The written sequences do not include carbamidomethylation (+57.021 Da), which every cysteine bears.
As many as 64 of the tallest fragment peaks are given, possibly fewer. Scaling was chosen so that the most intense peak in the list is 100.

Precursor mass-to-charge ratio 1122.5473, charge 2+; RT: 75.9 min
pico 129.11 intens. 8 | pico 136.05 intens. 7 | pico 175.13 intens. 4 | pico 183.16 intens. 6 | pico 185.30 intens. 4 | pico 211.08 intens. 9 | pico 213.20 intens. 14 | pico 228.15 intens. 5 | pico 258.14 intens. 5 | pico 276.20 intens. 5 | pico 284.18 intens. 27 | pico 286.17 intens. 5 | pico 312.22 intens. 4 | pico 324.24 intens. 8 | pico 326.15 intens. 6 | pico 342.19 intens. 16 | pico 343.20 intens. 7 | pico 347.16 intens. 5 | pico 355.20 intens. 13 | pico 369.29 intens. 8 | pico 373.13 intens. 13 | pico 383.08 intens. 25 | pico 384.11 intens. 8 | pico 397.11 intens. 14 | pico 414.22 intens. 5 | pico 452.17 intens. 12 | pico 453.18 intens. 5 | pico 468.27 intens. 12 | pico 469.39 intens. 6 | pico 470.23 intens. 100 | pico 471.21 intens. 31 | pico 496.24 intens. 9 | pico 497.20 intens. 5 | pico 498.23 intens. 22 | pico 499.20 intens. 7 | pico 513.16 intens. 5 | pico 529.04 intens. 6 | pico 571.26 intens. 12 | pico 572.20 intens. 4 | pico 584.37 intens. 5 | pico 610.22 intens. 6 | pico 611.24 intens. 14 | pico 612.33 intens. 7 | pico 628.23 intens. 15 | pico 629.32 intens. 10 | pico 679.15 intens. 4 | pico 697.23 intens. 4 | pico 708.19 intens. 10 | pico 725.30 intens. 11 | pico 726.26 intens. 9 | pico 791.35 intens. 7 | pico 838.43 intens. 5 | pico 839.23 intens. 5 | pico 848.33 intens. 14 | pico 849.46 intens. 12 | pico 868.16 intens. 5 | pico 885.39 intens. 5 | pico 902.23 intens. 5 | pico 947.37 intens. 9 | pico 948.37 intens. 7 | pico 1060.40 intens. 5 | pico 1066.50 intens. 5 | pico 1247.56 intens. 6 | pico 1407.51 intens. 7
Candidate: IPDAVDNICGEIVGYGTPPEK
Estimated confidence: 0.99
Modified residues: only the fixed ones | Calculated mass: 2243.0780 Da | Precursor error: +0.9 ppm | Backbone bonds with an ion: 16 of 20 | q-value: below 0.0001 | Protein match: Uncharacterized protein (SPN3US_0004, G5DE97) | Protein positions: 139-159 | Protein's organism: Salmonella phage | Neutral mass: 2243.080 Da | Order not fixed by the main ion series: I1-P2, C9-E11, E20-K21
Peaks accounted for:
- y4, 470.23
- y4 isotope, 471.21
- y6, 628.23
- y8, 848.33
- b6, 611.24
- b4, 397.11
- y3, 373.13
- y3-H2O, 355.20
- a5, 468.27
- y4-H2O, 452.17
- y5, 571.26
- b7, 725.30
- b7-NH3, 708.19
- y9, 947.37
- b5, 496.24
- b2, 211.08
- a4, 369.29
- y1-H2O, 129.11
- y7, 791.35
- b6 isotope, 612.33
- y9 isotope, 948.37
- imm Y, 136.05
- b3, 326.15
- y6-H2O, 610.22
- a2, 183.16
- b8, 838.43
- y10, 1060.40
- y2-H2O, 258.14
- y2, 276.20
- a7, 697.23
- y5 isotope, 572.20

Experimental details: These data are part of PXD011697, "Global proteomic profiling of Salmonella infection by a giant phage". The sample under study is from Salmonella phage SPN3US. The sample: material: cells; medium: M9CA medium with glucose. The protein sample was treated with trypsin for digestion. The data come from Orbitrap Fusion Lumos. Fragment tolerance: 0.5 m/z.